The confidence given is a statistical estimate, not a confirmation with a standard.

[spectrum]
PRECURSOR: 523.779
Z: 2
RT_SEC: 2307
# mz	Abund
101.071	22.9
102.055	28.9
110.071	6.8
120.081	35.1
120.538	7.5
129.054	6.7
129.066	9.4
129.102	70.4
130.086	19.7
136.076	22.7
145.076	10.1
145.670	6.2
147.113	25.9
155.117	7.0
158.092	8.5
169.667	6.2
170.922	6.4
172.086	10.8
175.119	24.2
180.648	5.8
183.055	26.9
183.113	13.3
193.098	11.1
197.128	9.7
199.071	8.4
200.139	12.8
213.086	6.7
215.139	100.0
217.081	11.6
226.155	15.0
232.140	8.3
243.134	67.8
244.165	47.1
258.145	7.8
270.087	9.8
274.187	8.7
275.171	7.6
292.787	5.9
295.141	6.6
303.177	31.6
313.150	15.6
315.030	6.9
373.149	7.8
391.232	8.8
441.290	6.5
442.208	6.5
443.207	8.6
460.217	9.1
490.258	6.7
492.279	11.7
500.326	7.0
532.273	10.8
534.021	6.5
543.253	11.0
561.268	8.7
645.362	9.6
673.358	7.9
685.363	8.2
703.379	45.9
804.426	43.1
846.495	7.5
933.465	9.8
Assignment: LETPNTFPK
Estimated confidence: firm
Close rivals: none close
Intensity explained: 56%; Backbone bonds with an ion: 7 of 8; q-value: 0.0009; Protein match: Nucleolar and coiled-body phosphoprotein 1 (Nolc1, E9Q5C9); Taxon: Mus musculus; Observed mass: 1045.543 Da
Fragment assignments: 147.11 = y1 | 244.17 = y2 | 391.23 = y3 | 492.28 = y4 | 703.38 = y6 | 804.43 = y7 | 933.47 = y8 | 243.13 = b2 | 129.10 = y1-H2O | 130.09 = y1-NH3 | 226.16 = y2-H2O | 685.36 = y6-H2O | 215.14 = a2 | 295.14 = internal TPN-H2O | 313.15 = internal TPN | 460.22 = internal PNTF | 102.06 = immonium E | 120.08 = immonium F

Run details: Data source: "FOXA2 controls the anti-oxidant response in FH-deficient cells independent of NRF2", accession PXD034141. The sample analysed here came from Mus musculus. The study examines how loss of fumarate hydratase (Fh1) and fumarate accumulation remodel chromatin and identifies FOXA2 as a regulator of anti-oxidant genes independent of NRF2. FOXA2 interactors were identified by RIME (rapid immunoprecipitation mass spectrometry of endogenous proteins) in Fh1 floxed control and Fh1-deficient mouse cells, with normal IgG pull-downs as controls, in triplicate. Sample details: strain: Fh1fl/fl cell line; material: cells; genotype: wild type (Fh1 floxed); time: 48 hours culture; extract: RIME immunoprecipitation, on-bead tryptic digest. The protein sample was treated with trypsin for digestion. The instrument in this experiment was Q Exactive HF; ions were fragmented by HCD.